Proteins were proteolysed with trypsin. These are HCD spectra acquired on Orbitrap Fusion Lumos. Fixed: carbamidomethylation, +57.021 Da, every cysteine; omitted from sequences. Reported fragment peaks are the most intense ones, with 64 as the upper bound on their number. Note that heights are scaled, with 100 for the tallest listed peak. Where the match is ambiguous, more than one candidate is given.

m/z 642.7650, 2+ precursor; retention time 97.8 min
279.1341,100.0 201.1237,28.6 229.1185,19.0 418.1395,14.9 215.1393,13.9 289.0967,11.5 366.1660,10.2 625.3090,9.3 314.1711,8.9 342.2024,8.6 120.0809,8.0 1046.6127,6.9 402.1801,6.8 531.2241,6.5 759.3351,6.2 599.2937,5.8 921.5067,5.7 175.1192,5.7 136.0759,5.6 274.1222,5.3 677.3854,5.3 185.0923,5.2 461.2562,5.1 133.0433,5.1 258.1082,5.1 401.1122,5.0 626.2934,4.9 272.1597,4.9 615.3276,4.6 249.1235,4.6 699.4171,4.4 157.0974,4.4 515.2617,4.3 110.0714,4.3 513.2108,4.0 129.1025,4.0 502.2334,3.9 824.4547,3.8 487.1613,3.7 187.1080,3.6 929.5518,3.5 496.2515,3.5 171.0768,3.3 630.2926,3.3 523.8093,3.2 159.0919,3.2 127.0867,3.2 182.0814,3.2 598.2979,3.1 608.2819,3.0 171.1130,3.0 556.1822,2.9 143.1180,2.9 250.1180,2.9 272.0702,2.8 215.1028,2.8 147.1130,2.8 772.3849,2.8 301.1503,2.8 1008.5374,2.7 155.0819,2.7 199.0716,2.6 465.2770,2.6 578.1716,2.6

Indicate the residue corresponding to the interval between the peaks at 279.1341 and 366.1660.
Here the gap is 87.0319, a match for serine (S) with its residue mass of 87.0320.

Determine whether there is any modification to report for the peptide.
Nope.

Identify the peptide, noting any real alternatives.
DILCQECSPY
P(correct): 99%

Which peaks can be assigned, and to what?
133.0433,C(cam) immonium
136.0759,Y immonium
157.0974,int. SP-CO
182.0814,y1
185.0923,int. SP
201.1237,a2
229.1185,b2
258.1082,int. QE
274.1222,int. LC
279.1341,y2
289.0967,int. CQ
342.2024,b3
366.1660,y3
402.1801,int. LCQ
418.1395,int. CQE
502.2334,b4
515.2617,int. ILCQ
531.2241,int. LCQE
578.1716,int. CQEC
630.2926,b5
759.3351,b6

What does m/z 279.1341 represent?
The peak at m/z 279.1341 is the ion y2, which here means the last 2 residues (PY), charge 1+.